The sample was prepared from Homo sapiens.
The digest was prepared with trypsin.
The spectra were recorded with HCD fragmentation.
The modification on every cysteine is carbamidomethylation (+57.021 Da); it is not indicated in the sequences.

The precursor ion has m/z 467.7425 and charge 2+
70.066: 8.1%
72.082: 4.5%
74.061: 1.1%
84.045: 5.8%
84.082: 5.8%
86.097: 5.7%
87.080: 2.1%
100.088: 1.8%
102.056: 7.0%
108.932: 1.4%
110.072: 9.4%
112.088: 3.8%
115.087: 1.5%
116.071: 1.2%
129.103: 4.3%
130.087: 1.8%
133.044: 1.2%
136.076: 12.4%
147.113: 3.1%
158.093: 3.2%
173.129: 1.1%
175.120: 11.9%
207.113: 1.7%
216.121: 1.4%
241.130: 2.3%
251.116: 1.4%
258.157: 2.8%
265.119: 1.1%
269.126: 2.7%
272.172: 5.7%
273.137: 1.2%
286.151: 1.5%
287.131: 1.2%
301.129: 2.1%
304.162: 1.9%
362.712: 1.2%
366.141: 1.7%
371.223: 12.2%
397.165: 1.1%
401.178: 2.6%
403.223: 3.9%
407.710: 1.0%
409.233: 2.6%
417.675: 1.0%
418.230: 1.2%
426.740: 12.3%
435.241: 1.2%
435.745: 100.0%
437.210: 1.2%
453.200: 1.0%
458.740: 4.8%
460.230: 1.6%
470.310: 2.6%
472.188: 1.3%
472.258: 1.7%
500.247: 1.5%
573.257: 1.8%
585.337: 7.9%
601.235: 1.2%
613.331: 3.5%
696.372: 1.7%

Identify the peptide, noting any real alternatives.
ERDVIM[Oxidation]R
Probability: 99%

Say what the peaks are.
435.745 prec-CH4SO^2+; 371.223 y(6)-CH4SO^2+; 175.120 y(1); 585.337 a(5); 102.056 a(1); 84.045 E-H2O immonium; 86.097 L/I immonium; 458.740 prec-H2O^2+; 72.082 V immonium; 403.223 y(6)^2+; 112.088 R-NH3 immonium; 613.331 b(5); 158.093 y(1)-NH3; 258.157 a(2); 269.126 b(2)-NH3; 470.310 y(4)-CH4SO; 401.178 b(3); 696.372 b(6)-CH4SO; 286.151 b(2); 500.247 b(4); 435.241 y(3)

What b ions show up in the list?
b2, b3, b4 and b5.

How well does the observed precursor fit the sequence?
The m/z should be 467.7424 in theory, so the error is +0.3 ppm.

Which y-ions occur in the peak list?
y1, y3 and y6.

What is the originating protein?
Eukaryotic initiation factor 4A-I (EIF4A1, P60842), residues 310 to 316 (other genes whose proteins hold it: 1).